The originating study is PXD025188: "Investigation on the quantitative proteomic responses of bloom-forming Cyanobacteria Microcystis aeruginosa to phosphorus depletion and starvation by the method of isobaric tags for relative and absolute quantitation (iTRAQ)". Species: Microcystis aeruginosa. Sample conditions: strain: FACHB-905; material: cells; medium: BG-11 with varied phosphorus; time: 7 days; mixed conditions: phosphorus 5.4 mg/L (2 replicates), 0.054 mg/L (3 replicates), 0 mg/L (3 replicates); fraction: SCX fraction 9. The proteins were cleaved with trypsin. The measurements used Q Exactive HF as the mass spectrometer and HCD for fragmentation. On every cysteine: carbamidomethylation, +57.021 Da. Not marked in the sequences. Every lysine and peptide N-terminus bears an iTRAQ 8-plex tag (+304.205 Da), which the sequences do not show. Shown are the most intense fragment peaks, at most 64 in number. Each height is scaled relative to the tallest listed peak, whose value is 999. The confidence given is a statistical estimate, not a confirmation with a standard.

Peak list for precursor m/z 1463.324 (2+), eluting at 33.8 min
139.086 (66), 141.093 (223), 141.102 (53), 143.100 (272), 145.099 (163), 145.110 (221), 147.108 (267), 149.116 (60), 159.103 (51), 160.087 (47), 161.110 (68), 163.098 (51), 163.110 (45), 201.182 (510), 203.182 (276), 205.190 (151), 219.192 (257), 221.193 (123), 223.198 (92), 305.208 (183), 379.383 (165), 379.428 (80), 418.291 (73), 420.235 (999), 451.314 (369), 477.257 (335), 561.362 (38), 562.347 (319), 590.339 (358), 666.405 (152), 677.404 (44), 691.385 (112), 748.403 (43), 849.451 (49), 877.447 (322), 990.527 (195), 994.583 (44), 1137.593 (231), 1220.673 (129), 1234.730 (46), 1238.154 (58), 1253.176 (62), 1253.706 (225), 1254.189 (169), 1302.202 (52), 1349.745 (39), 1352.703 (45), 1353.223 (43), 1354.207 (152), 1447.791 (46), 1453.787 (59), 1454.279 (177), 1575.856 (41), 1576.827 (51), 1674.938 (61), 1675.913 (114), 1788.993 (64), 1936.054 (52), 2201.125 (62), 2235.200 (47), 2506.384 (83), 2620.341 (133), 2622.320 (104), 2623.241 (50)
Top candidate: DGITGELFIVQ(+0.98)ARPETVQSQK [80%]; alternatively DGITGELFIVQARPETVQSQK picked at isotope +1 [5%]
From protein: Phosphoenolpyruvate synthase (MAE_02620, B0JM67) | Protein's organism: Microcystis aeruginosa
Peak annotations (top candidate): 305.208 [tag ion], 420.235 [b(1)], 451.314 [y(1)], 477.257 [b(2)], 561.362 [y(2)-H2O], 562.347 [a(3)], 590.339 [b(3)], 666.405 [y(3)], 691.385 [b(4)], 748.403 [b(5)], 849.451 [a(6)], 877.447 [b(6)], 990.527 [b(7)], 994.583 [y(6)], 1137.593 [b(8)], 1220.673 [y(8)], 1238.154 [b(20) 2+], 1349.745 [b(10)], 1447.791 [y(10)], 1454.279 [precursor-H2O 2+], 1576.827 [y(11)], 1675.913 [y(12)], 1788.993 [y(13)], 1936.054 [y(14)], 2235.200 [y(17)], 2506.384 [y(20)]